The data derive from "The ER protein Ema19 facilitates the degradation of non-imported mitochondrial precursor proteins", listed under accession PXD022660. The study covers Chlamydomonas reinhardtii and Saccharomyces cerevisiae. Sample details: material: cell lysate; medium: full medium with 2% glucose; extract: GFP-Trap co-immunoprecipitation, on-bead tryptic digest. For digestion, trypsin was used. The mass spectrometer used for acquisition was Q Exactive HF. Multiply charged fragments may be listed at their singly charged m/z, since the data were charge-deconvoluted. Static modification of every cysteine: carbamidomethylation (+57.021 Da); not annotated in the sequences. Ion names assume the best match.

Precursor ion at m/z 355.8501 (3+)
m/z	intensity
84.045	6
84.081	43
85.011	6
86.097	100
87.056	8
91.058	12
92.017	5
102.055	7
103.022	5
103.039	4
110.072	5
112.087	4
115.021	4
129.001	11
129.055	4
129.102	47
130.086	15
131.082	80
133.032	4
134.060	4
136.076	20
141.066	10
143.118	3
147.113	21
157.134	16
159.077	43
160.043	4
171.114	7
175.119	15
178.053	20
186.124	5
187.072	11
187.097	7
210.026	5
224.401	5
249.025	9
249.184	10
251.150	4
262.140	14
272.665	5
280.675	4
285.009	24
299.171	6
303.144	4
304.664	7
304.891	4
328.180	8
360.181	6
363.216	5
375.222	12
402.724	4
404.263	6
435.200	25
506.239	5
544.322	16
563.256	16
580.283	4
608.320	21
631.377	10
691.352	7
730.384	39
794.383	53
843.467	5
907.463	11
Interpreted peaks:
147.113 → y1
404.263 → y3
608.320 → y5
304.664 → y5 2+
794.383 → y7
907.463 → y8
159.077 → b2
129.102 → y1-H2O
130.086 → y1-NH3
544.322 → y5-CH4SO
272.665 → y5-CH4SO 2+
360.181 → y6-H2O 2+
730.384 → y7-CH4SO
843.467 → y8-CH4SO
141.066 → b2-H2O
131.082 → a2
143.118 → int(IG-CO)
171.114 → int(IG)
187.072 → int(GE)
84.045 → E-H2O immonium
84.081 → K-NH3 immonium
86.097 → L/I immonium
102.055 → E immonium
112.087 → R-NH3 immonium
Peptide candidates:
* SAIGEGM(ox)TRK - 99%
Modified residues: oxidation on M7
Calculated monoisotopic mass: 1064.5284 Da
Mass error: +0.0 ppm
Intensity explained: 62%
Cleavages seen: 5 of 9
Measured neutral mass: 1064.528 Da
Order not fixed by the main ion series: S1-A2, G4-E5, G6-M7, T8-R9